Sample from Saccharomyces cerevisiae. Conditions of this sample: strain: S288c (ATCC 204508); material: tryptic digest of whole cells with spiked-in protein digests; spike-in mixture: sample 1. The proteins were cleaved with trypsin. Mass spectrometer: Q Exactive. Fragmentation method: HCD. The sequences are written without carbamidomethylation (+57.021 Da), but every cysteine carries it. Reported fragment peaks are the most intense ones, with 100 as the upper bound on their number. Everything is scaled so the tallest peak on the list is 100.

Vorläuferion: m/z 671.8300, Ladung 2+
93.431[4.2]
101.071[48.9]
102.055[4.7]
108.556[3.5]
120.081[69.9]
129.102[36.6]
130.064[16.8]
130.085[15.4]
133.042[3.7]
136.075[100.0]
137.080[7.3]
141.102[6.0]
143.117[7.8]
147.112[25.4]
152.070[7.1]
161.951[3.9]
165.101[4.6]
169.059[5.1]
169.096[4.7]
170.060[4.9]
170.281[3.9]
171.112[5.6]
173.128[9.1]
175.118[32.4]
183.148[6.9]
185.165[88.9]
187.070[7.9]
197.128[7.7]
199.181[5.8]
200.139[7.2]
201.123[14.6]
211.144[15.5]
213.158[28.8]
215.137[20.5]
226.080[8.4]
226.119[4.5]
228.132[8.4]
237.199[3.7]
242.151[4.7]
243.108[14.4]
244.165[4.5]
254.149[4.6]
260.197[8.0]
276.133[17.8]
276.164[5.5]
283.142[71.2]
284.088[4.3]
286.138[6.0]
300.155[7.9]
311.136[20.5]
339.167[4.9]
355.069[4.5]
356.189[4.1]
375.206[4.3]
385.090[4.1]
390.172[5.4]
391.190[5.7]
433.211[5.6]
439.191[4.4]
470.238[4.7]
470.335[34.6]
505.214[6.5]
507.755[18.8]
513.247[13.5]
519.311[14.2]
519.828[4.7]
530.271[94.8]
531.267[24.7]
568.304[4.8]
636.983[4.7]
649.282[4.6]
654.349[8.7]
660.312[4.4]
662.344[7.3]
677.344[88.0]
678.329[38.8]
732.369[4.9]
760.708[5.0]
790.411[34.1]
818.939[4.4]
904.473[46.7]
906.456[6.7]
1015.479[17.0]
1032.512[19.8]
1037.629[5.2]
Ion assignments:
101.071  Imm-Q
120.081  Imm-F
136.075  Imm-Y
137.080  Imm-Y 13C
175.118  y1
200.139  int NI-CO
228.132  int NI
243.108  int QN
276.133  int FQ
283.142  a2
311.136  b2
339.167  y6 2+
356.189  int QNI
390.172  int FQN
433.211  y4
439.191  b3
507.755  y9-H2O 2+
513.247  y5-NH3
530.271  y5
649.282  b5-NH3
660.312  y6-NH3
677.344  y6
790.411  y7
904.473  y8
1015.479  y9-NH3
1032.512  y9
Peptide: YFQNIFPNGSR
Match confidence: almost certain
Mods: none
Mass error: -0.8 ppm
Explained intensity: 55%
Protein's organism: Saccharomyces cerevisiae
Order taken from the database: Y1-F2, N8-S10